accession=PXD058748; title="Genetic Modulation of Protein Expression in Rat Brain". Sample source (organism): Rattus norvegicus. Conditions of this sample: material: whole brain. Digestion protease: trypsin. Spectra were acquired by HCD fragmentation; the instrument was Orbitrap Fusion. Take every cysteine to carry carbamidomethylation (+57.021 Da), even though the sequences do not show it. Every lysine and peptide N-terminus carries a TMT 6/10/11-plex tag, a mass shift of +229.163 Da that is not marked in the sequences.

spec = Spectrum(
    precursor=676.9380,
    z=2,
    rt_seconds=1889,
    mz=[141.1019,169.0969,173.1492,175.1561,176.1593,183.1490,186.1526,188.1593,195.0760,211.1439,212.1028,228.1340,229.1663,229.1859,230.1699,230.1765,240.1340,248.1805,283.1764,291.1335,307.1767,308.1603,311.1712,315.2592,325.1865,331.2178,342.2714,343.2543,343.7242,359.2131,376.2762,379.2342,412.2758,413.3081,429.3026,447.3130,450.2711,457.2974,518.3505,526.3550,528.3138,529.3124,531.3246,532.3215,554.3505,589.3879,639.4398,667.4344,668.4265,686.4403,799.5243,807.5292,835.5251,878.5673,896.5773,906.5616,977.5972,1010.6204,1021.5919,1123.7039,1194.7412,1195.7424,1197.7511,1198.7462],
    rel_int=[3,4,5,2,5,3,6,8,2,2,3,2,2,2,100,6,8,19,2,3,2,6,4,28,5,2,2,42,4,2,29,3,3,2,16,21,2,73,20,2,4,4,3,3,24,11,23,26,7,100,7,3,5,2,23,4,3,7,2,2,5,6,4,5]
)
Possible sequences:
- LNPLPAAAK: confident, 99%
Elemental formula: C57[13C]8H111N13[15N]2O15
Mass error: +1.6 ppm
Intensity explained: 84%
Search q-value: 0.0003
Observed mass: 1351.861 Da
Order not fixed by the main ion series: none
Assignments:
internal PA-28 141.1019
internal PA 169.0969
internal PL-28 183.1490
internal PL 211.1439
internal NP 212.1028
whole tag 230.1699
internal PAA 240.1340
internal PAAA 311.1712
a1 315.2592
internal NPL 325.1865
b1 343.2543
y5^2+ 343.7242
y1 376.2762
internal PLPA 379.2342
a2 429.3026
y2 447.3130
internal PLPAA 450.2711
b2 457.2974
y3 518.3505
a3 526.3550
b3 554.3505
y4 589.3879
a4 639.4398
b4 667.4344
parent-17^2+ 668.4265
y5 686.4403
y6 799.5243
a6 807.5292
b6 835.5251
a7 878.5673
y7 896.5773
b7 906.5616
b8 977.5972
y8 1010.6204